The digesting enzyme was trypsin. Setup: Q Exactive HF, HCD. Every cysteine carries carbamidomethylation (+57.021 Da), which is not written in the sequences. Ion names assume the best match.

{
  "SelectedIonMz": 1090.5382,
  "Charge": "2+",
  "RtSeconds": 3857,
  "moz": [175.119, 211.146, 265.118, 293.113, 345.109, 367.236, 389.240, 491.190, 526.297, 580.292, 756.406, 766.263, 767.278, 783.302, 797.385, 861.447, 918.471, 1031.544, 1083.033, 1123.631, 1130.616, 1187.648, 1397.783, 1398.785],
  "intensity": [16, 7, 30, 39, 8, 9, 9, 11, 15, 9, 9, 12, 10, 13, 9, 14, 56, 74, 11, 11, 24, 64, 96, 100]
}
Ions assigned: [(389.240, "y3"), (526.297, "y4"), (861.447, "y7"), (918.471, "y8"), (1031.544, "y9"), (1130.616, "y10"), (1187.648, "y11"), (1397.783, "y13"), (756.406, "y14^2"), (293.113, "b2"), (783.302, "b6"), (766.263, "b6-NH3"), (265.118, "a2"), (211.146, "internal-PL"), (367.236, "internal-PLGV"), (491.190, "internal-FDNN"), (1398.785, "y13 isotope")]
Peptide call: YEFDNNPLGVIGSFTHVE[Methyl]K
Match confidence: probable
Other contenders: none in contention
Formula: C100H146N24O31 | Calculated mass: 2179.0586 Da | Precursor error: +1.5 ppm | Observed mass: 2179.062 Da